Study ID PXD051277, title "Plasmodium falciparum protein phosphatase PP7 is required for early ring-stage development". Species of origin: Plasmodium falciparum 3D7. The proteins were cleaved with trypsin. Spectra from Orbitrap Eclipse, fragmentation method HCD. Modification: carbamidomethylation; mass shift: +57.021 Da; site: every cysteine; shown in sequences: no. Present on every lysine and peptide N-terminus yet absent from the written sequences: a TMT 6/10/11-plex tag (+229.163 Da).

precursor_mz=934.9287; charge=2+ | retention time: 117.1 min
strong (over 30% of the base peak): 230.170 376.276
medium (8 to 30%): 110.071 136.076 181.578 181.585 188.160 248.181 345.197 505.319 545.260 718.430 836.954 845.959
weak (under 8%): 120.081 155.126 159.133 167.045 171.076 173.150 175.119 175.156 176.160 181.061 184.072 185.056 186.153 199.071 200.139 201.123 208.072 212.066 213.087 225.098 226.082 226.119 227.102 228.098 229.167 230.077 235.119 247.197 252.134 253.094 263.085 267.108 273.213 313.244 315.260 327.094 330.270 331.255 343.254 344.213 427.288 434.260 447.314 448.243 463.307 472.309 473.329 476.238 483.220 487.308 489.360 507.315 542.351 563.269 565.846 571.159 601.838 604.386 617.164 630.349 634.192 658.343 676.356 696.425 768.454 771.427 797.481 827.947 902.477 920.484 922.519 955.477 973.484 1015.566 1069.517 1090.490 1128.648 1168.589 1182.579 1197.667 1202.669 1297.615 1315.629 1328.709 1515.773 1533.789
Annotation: y1 +K 376.276; y2 +E 505.319; y3 +V 604.386; y4 +N 718.430; b1 +D 345.197; b2 +M 476.238; y2-H2O 487.308; y6-H3PO4 902.477; y7-H3PO4 1015.566; y8-H3PO4 1128.648; b3-H3PO4 545.260; b4-H3PO4 658.343; b5-H3PO4 771.427; a2 448.243; intact tag 230.170
Interpretation: DMS(+79.97)LIS(+79.97)DNVEK, almost certain, 99%
Modified residues: phosphorylation on S3 and phosphorylation on S6
Molecular formula: C67[13C]8H129N15[15N]2O31P2S
Calculated mass: 1867.8445 Da
Error: -0.9 ppm
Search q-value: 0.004
From protein: Dual 3',5'-cyclic-AMP and -GMP phosphodiesterase beta (PDEbeta, Q8I6Z7)
Species: Plasmodium falciparum
Precursor neutral mass: 1867.843 Da
Residues the ladder does not order: S3-D7